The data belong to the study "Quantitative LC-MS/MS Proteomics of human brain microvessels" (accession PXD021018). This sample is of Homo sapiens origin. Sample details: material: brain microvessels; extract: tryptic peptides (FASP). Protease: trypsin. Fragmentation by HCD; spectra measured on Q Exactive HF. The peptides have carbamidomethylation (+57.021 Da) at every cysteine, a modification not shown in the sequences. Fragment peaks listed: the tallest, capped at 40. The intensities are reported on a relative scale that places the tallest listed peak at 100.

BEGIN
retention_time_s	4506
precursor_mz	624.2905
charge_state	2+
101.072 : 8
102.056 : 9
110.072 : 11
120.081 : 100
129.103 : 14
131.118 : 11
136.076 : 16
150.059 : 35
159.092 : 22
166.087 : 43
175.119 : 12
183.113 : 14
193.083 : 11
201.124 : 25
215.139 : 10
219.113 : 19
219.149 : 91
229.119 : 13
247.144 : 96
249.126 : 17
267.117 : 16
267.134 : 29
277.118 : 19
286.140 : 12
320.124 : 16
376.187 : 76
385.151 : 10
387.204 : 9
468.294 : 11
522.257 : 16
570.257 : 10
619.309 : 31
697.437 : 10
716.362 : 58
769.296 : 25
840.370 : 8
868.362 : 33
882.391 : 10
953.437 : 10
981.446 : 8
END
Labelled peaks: y1 +F at 166.087, y2 +T at 267.134, b6 at 769.296, b6++ at 385.151, b7 +V at 868.362, b8 +L at 981.446, y2-H2O at 249.126, a7 at 840.370, immonium E at 102.056, immonium H at 110.072, immonium F at 120.081
What it could be:
- LCNDHEVLTF	65%
Measured neutral mass: 1246.566 Da